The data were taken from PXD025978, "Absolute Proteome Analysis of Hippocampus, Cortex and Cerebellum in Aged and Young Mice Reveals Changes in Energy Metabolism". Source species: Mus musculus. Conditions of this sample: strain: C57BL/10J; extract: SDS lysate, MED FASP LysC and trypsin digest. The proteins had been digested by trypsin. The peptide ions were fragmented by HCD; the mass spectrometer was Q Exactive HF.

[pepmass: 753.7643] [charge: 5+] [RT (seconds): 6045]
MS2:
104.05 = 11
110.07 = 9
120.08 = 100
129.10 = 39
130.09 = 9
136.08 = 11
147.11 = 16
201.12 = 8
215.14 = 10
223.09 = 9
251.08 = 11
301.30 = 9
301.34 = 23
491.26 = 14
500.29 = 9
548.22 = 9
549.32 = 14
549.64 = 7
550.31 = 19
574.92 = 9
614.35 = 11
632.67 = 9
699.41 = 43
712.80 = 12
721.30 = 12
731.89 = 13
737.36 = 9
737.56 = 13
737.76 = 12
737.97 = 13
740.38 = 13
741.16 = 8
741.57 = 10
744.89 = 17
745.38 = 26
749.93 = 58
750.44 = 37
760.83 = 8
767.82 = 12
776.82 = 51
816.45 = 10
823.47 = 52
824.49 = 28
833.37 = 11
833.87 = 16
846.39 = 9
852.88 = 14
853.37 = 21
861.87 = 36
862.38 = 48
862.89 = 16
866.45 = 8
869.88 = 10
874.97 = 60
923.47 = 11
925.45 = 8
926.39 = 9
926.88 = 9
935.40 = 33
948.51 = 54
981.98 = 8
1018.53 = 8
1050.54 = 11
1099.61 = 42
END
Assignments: 104.05 (Imm-M), 110.07 (Imm-H), 120.08 (Imm-F), 129.10 (y1-H2O+), 130.09 (y1-NH3+), 147.11 (y1+), 215.14 (int. IT), 223.09 (int. FC-CO), 251.08 (int. FC), 500.29 (y13+++), 548.22 (b9++), 549.32 (y14+++), 550.31 (y9++), 574.92 (b15+++), 614.35 (y10++), 632.67 (y16+++), 699.41 (y12++), 712.80 (b12++), 749.93 (y13++), 767.82 (b13-H2O++), 776.82 (b13++), 823.47 (y14++), 833.37 (b14++), 833.87 (b14++ 13C), 852.88 (b15-H2O++), 853.37 (b15-NH3++), 861.87 (b15++), 862.38 (b15++ 13C), 866.45 (y15-NH3++), 874.97 (y15++), 926.39 (b16-H2O++), 926.88 (b16-NH3++), 935.40 (b16++), 948.51 (y16++), 1018.53 (y18-CH4SO++), 1050.54 (y18++), 1099.61 (y9+)
ID: EGSSHNW[+31.9898]QHITDQIGM[+15.9949]FCFTGLKPEQVERLTK
Confidence: 0.35